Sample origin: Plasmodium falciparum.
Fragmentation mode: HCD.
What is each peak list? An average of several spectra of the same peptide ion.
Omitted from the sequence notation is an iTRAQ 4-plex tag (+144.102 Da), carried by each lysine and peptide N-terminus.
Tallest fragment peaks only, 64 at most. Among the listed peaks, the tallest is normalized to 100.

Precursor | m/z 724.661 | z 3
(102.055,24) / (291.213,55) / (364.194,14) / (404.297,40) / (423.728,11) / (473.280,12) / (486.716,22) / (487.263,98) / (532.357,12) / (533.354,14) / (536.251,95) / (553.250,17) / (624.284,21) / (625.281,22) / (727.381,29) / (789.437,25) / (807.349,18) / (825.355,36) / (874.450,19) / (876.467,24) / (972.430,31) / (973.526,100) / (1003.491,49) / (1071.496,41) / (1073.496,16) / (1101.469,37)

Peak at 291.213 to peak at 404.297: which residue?
The gap is 113.084, which matches leucine or isoleucine (L/I), residue mass 113.084.

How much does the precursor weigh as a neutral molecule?
It is 2170.961 Da, since (m/z − 1.00728) × 3 gives that value.

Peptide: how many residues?
16 residues long.

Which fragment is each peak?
{"y1 +K": 291.213, "y2 +L": 404.297, "y3 +Q": 532.357, "y8": 1071.496, "y8²⁺": 536.251, "b3 +S(ph)IQ": 553.250, "b4 +A": 624.284, "b6 +SN": 825.355, "b7 +F": 972.430, "b8 +E": 1101.469, "y6-H3PO4": 789.437, "y7-H3PO4": 876.467, "y8-H3PO4": 973.526, "y8-H3PO4²⁺": 487.263, "b6-H3PO4": 727.381, "b6-H2O": 807.349, "b7-H3PO4": 874.450, "b8-H3PO4": 1003.491, "immonium E": 102.055}

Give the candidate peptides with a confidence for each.
S(ph)IQASNFEPSGS(ph)MQLK 0.85 or SIQAS(ph)NFEPSGS(ph)MQLK 0.10
These differ only in where the modification sits.

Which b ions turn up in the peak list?
b3, b4, b6, b7 and b8.

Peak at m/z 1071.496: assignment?
That's y8 at m/z 1071.496, in other words the last 8 residues (PSGSMQLK), charge 1+.